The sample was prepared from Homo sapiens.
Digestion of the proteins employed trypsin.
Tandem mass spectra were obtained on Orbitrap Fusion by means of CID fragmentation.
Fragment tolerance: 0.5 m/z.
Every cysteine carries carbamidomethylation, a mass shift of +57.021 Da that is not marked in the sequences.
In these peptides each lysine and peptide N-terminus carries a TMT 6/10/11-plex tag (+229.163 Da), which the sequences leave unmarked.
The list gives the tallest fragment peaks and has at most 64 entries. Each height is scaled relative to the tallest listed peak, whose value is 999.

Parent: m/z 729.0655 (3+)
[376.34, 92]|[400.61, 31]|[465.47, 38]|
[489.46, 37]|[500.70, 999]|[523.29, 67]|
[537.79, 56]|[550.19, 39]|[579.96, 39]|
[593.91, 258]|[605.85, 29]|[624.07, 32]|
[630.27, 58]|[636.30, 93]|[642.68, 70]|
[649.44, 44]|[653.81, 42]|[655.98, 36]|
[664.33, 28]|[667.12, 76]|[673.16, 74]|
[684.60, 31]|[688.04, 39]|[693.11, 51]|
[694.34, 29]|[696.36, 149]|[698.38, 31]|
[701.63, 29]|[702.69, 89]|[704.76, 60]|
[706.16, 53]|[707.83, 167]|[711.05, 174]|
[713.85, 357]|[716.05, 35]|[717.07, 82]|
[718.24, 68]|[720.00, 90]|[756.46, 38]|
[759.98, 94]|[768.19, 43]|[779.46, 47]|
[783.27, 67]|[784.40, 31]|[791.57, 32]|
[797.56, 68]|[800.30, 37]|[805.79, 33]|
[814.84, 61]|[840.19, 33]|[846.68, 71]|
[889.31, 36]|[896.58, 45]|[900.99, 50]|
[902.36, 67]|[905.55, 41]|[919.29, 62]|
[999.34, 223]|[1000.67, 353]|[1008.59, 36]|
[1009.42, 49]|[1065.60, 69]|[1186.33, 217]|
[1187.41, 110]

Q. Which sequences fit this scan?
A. IQNSGAEAWPPGVCLK (0.99)

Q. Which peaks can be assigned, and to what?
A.
y1 376.34
b8++ 500.70
b9++ 593.91
b13-H2O++ 759.98
b6-NH3 783.27
b6-NH3 isotope 784.40
b6 800.30
y6 902.36
y7 999.34
b8 1000.67
b9 1186.33
b9 isotope 1187.41

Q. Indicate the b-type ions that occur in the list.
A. b6, b8 and b9.

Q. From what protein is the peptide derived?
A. Protein ILRUN (ILRUN, Q9H6K1), residues 101 to 116.

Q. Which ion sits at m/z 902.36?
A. For m/z 902.36, the assignment is y6: the last 6 residues (PGVCLK), charge 1+.

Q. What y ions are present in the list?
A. y1, y6 and y7.